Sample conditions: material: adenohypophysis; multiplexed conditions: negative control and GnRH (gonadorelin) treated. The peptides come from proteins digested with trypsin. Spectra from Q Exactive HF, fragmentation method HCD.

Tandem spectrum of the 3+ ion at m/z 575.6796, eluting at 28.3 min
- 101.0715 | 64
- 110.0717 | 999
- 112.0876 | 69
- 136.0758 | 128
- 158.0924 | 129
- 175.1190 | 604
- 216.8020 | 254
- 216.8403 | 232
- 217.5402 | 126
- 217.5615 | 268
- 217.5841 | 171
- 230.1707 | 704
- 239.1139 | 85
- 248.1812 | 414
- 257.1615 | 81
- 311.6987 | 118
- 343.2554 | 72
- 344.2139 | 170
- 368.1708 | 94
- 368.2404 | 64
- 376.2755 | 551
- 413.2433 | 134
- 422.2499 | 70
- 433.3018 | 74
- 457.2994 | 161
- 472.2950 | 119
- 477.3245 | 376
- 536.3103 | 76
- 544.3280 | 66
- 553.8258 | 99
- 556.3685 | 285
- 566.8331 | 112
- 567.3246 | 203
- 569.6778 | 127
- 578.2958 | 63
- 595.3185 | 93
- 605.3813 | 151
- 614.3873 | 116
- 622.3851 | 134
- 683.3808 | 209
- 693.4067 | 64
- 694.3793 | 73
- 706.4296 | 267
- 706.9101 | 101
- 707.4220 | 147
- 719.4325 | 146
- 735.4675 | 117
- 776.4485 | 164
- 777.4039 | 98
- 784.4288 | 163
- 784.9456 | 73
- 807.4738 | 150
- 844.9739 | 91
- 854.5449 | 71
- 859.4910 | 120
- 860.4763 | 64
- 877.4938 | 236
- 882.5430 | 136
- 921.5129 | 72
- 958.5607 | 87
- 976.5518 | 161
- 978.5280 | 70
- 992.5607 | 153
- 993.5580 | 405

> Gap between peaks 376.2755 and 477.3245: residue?
It works out to 101.0490, which fits threonine (T) (residue mass 101.0477).

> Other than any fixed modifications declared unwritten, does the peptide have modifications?
Yes, the peptide is modified: a TMT 6/10/11-plex tag on the N-terminus and a TMT 6/10/11-plex tag on K11.

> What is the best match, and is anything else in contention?
(tmt)-LAHALFHTQTK(tmt) (confidence 0.99)

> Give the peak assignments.
376.2755 (y1 +K(tmt)); 477.3245 (y2 +T); 605.3813 (y3 +Q); 706.4296 (y4 +T); 422.2499 (y5²⁺ +H); 343.2554 (b1 +(tmt)-L); 622.3851 (b4 +AHA); 311.6987 (b4²⁺); 735.4675 (b5 +L); 368.2404 (b5²⁺); 882.5430 (b6 +F); 413.2433 (y5-H2O²⁺); 683.3808 (y10-NH3²⁺); 854.5449 (a6); 569.6778 (parent-H2O³⁺); 101.0715 (immonium Q); 110.0717 (immonium H); 230.1707 (whole tag)